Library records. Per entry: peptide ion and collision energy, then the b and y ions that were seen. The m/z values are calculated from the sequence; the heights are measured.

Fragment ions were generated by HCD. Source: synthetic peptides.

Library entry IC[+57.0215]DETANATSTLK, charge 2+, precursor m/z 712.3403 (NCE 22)
-----
147.113 ... 80 (y(1))
260.197 ... 50 (y(2))
274.122 ... 1000 (b(2))
361.245 ... 50 (y(3))
389.149 ... 240 (b(3))
448.277 ... 150 (y(4))
518.192 ... 190 (b(4))
549.324 ... 150 (y(5))
619.239 ... 80 (b(5))
620.361 ... 130 (y(6))
655.798 ... 790 (y(12)^2)
690.276 ... 80 (b(6))
734.404 ... 280 (y(7))
804.319 ... 30 (b(7))
805.441 ... 310 (y(8))
875.356 ... 40 (b(8))
906.489 ... 300 (y(9))
976.404 ... 20 (b(9))
1035.532 ... 170 (y(10))
1150.559 ... 840 (y(11))
1277.568 ... 10 (b(12))
1310.589 ... 80 (y(12))
-----

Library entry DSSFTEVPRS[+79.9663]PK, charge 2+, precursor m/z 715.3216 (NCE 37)
-----
147.113 ... 350 (y(1))
203.066 ... 290 (b(2))
244.166 ... 690 (y(2))
290.098 ... 190 (b(3))
411.164 ... 70 (y(3))
437.167 ... 60 (b(4))
538.214 ... 130 (b(5))
570.776 ... 80 (y(9)^2)
614.292 ... 80 (y(10)^2)
664.318 ... 1000 (y(5))
763.386 ... 240 (y(6))
892.429 ... 150 (y(7))
993.477 ... 320 (y(8))
1140.545 ... 100 (y(9))
-----

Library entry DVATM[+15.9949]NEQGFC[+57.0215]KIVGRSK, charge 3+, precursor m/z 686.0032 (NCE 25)
-----
147.113 ... 30 (y(1))
215.103 ... 440 (b(2))
286.140 ... 170 (b(3))
387.187 ... 70 (b(4))
394.261 ... 20 (y(7)^2)
447.267 ... 60 (y(4))
474.276 ... 50 (y(8)^2)
546.336 ... 80 (y(5))
576.321 ... 60 (y(10)^2)
640.351 ... 110 (y(11)^2)
659.420 ... 40 (y(6))
704.872 ... 90 (y(12)^2)
761.893 ... 340 (y(13)^2)
835.411 ... 420 (y(14)^2)
885.935 ... 570 (y(15)^2)
921.453 ... 1000 (y(16)^2)
-----

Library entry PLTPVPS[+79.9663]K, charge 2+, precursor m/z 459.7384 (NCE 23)
-----
147.113 ... 70 (y(1))
211.144 ... 1000 (b(2))
312.192 ... 810 (b(3))
314.111 ... 20 (y(2))
411.164 ... 150 (y(3))
508.313 ... 300 (b(5))
510.232 ... 30 (y(4))
607.285 ... 490 (y(5))
708.333 ... 530 (y(6))
821.417 ... 70 (y(7))
-----

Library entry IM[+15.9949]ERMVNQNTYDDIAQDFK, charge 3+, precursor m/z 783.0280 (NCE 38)
-----
147.113 ... 430 (y(1))
261.127 ... 120 (b(2))
273.639 ... 60 (b(4)^2)
294.181 ... 1000 (y(2))
339.159 ... 60 (b(5)^2)
409.208 ... 450 (y(3))
445.715 ... 160 (b(7)^2)
509.744 ... 140 (b(8)^2)
537.267 ... 340 (y(4))
546.270 ... 200 (b(4))
608.304 ... 850 (y(5))
617.289 ... 40 (b(10)^2)
677.311 ... 260 (b(5))
721.388 ... 310 (y(6))
776.379 ... 500 (b(6))
836.415 ... 370 (y(7))
890.422 ... 470 (b(7))
951.442 ... 570 (y(8))
1018.481 ... 290 (b(8))
1114.505 ... 220 (y(9))
1215.553 ... 70 (y(10))
-----

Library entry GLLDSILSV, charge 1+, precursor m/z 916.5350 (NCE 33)
-----
118.086 ... 10 (y(1))
171.113 ... 480 (b(2))
205.118 ... 190 (y(2))
284.197 ... 750 (b(3))
318.202 ... 90 (y(3))
399.224 ... 620 (b(4))
486.256 ... 1000 (b(5))
599.340 ... 340 (b(6))
712.424 ... 30 (b(7))
799.456 ... 10 (b(8))
-----